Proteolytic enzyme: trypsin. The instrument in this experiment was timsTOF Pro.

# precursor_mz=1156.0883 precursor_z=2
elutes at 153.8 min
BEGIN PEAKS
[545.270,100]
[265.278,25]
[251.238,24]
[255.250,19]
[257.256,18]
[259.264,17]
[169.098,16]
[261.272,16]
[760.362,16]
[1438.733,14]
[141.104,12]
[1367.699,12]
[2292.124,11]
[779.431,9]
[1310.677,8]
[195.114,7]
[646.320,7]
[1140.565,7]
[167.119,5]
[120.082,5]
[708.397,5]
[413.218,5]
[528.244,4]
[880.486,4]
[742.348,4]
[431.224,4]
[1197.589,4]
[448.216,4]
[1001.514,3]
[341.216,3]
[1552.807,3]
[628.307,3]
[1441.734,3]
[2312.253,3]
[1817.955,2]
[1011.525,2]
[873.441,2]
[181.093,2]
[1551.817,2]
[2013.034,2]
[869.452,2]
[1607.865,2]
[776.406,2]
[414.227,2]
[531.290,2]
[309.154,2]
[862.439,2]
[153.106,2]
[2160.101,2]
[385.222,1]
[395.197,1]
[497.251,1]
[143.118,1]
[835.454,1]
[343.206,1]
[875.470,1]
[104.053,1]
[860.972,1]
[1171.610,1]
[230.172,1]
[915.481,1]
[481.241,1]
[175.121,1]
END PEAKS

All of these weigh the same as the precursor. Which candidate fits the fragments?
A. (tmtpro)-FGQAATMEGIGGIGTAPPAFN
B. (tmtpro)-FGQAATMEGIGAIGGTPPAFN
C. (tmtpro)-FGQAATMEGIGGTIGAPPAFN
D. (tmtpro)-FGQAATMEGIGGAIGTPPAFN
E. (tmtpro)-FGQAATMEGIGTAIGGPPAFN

Best fit: B
Series b and y, matched ions: 12 for A, 17 for B, 12 for C, 13 for D and 12 for E.

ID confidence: confident
Peak identities:
104.053	M immonium
120.082	F immonium
141.104	int PA-CO
167.119	int PP-CO
169.098	int PA
195.114	int PP
413.218	int PPAF
448.216	y4
528.244	y5-NH3
545.270	y5
628.307	y6-H2O
646.320	y6
708.397	b4
742.348	y8-H2O
760.362	y8
779.431	b5
873.441	y9
880.486	b6
1001.514	y11
1011.525	b7
1140.565	b8
1171.610	y13
1197.589	b9
1310.677	b10
1367.699	b11
1438.733	b12
1551.817	b13
1552.807	b13 13C